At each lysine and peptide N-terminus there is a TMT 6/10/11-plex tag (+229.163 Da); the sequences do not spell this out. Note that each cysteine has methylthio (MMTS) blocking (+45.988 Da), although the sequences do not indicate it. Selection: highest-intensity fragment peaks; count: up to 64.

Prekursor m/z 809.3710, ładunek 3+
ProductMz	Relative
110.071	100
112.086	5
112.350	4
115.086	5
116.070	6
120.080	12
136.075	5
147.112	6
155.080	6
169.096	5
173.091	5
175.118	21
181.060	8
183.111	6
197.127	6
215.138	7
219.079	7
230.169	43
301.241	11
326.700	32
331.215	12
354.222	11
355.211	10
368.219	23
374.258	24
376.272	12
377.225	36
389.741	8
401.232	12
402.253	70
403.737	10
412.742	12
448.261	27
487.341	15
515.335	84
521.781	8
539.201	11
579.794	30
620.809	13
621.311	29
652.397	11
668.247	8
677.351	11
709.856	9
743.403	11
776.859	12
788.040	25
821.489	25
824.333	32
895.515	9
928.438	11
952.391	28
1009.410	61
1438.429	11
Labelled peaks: 175.12 y_1 +R, 539.20 y_4 +SQC, 668.25 y_5 +E, 824.33 y_7 +GV, 952.39 y_9 +GA, 1009.41 y_10 +G, 331.22 b_1 +T, 402.25 b_2 +A, 515.34 b_3 +I, 652.40 b_4 +H, 326.70 b_4++, 377.23 b_5++ +T, 412.74 b_6++ +A, 895.52 b_7 +A, 448.26 b_7++, 521.78 b_8++ +M[+15.9949], 368.22 b_5-H2O++, 403.74 b_6-H2O++, 374.26 a_2, 487.34 a_3, 788.04 precursor-CH4SO+++, 155.08 internal TA-H2O, 173.09 internal TA, 219.08 internal AM[+15.9949], 110.07 immonium H, 112.09 immonium R-NH3, 230.17 whole tag
Interpretation: TAIHTAAM[+15.9949]DM[+15.9949]LGGAGVESQCR
Confidence: 0.99
PTMs: oxidation on M8 and oxidation on M10
Chemical formula: C94[13C]4H165N28[15N]O34S4
Explained intensity: 71%
Backbone bonds with an ion: 14 of 20
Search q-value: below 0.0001
Residues the ladder does not order: D9-L11, G13-A14, G15-V16, S18-C20

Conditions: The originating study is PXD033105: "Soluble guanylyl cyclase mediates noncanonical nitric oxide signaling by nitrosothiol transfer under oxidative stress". Organisms in this study: Mus musculus and Rattus norvegicus. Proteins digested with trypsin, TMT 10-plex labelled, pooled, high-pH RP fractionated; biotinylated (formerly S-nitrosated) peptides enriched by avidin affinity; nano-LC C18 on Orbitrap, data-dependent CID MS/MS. Enzymatic digestion was performed using trypsin. Acquisition was done on Q Exactive HF.